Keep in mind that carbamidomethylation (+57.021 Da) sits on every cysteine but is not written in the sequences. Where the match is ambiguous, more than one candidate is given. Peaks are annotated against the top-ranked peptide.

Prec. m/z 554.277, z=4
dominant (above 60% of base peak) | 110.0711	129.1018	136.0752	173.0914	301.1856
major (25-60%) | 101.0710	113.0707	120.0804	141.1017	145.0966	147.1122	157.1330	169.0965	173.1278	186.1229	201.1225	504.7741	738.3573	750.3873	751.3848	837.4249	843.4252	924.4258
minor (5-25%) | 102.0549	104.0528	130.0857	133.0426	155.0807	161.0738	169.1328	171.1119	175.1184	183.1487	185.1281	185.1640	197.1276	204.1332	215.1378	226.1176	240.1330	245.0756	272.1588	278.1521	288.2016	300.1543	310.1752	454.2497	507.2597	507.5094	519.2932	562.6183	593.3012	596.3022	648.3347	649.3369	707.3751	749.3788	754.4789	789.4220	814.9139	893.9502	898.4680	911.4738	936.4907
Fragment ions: E immonium = 102.0549, M immonium = 104.0528, H immonium = 110.0711, F immonium = 120.0804, Y immonium = 136.0752, a2 = 161.0738, y1 = 175.1184, int PAA = 240.1330, y2 = 288.2016, y20^4+ = 507.2597, y20^4+ 13C = 507.5094, y16^3+ = 562.6183, y17^3+ = 596.3022, y12^2+ = 707.3751, y15^2+ = 814.9139, y16^2+ = 843.4252, y17^2+ = 893.9502
Shortlist: {"GMPAATGGASGAHFYRPPAELR": "85%"}
Molecular formula: C97H148N30O28S; Theoretical neutral mass: 2213.0800 Da; Bond coverage: 7 of 21; Cleavage: one end was not made by the enzyme; Order not fixed by the main ion series: G1-M2, P3-A5, G8-S10, G11-E20

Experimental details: The sample was taken from Actinia fragacea. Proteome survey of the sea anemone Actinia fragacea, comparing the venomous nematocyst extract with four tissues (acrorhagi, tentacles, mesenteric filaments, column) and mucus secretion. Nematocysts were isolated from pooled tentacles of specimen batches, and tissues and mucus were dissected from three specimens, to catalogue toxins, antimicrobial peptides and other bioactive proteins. Experimental condition: extract: SDT buffer protein extract, trypsin digest. Digestion: trypsin. The fragmentation method was HCD, and the measurements were made on Q Exactive HF.